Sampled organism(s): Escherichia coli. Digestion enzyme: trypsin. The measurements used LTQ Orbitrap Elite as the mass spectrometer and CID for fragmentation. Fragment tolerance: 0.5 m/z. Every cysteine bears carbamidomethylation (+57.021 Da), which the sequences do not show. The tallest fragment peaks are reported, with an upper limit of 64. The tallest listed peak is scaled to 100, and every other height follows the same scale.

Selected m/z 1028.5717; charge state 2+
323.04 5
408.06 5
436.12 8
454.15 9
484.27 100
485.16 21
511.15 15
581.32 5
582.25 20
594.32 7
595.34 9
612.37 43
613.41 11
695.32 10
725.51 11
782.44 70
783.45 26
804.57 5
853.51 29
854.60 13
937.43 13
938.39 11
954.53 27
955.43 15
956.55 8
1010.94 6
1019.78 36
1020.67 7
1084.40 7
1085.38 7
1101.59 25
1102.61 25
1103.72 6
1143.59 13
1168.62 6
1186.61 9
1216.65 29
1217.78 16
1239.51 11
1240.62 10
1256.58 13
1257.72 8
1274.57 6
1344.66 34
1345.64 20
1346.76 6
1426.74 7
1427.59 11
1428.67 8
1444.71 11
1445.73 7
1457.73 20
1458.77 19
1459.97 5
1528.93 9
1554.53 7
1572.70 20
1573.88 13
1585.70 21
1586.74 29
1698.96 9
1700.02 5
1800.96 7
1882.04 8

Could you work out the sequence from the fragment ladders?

A neutral mass of 2055.129 Da follows from the precursor at m/z 1028.5717 with charge 2+.

The y series goes from the C-terminus, and its starting value is water plus a proton (19.018):
y 484.27: +465.25 = a stretch of undetermined residues
y 612.37: +128.10 = K/Q
y 725.51: +113.14 = L/I
y 782.44: +56.93 = G
y 853.51: +71.07 = A
y 954.53: +101.02 = T
y 1101.59: +147.06 = F
y 1216.65: +115.06 = D
y 1344.66: +128.01 = K/Q
y 1457.73: +113.07 = L/I
y 1528.93: +71.20 = A
y 1585.70: +56.77 = G
y 1698.96: +113.26 = L/I
From the final y ion to the full peptide (MH+): 357.18 = a stretch of undetermined residues

Stepping through the b ions from the N-terminus, beginning from a proton (1.007):
b 1102.61: +1101.60 = a stretch of undetermined residues
b 1274.57: +171.96 = possibly A + T, or D + G (order not shown)
b 1444.71: +170.14 = possibly A + V, or G + L/I (order not shown)
b 1572.70: +127.99 = K/Q
b 1882.04: +309.34 = a stretch of undetermined residues
Mass difference, last b ion to MH+ minus H2O: 156.09 = R

Result: [gap 357.18]LGAL(K/Q)DFTAGL(K/Q)[gap 309.34]R, incomplete where a mass is shown. I and L are not distinguished.

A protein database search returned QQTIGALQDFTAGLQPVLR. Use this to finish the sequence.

357.18: QQT, 357.165 by calculation
309.34: PVL, 309.205 by calculation
Peptide mass: 2055.111 Da (calculated).

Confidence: confident
Explained peaks: 484.27 y4; 612.37 y5; 725.51 y6; 782.44 y7; 853.51 y8; 954.53 y9; 1101.59 y10; 1216.65 y11; 1344.66 y12; 1457.73 y13; 1528.93 y14; 1585.70 y15; 1698.96 y16; 1102.61 b10; 1274.57 b12; 1444.71 b14; 1572.70 b15; 1882.04 b18; 594.32 y5-H2O; 595.34 y5-NH3; 454.15 b4-NH3; 511.15 b5-NH3; 581.32 b6-H2O; 582.25 b6-NH3; 695.32 b7-NH3; 937.43 b9-H2O; 1084.40 b10-H2O; 1085.38 b10-NH3; 1186.61 b11-NH3; 1256.58 b12-H2O; 1426.74 b14-H2O; 1427.59 b14-NH3; 1019.78 prec-H2O(2+); 485.16 y4 M+1; 613.41 y5 M+1; 783.45 y7 M+1; 854.60 y8 M+1; 1103.72 b10 M+1; 1217.78 y11 M+1; 1257.72 b12-H2O M+1; 1345.64 y12 M+1; 1428.67 b14-NH3 M+1; 1445.73 b14 M+1; 1458.77 y13 M+1; 1573.88 b15 M+1; 1700.02 y16 M+1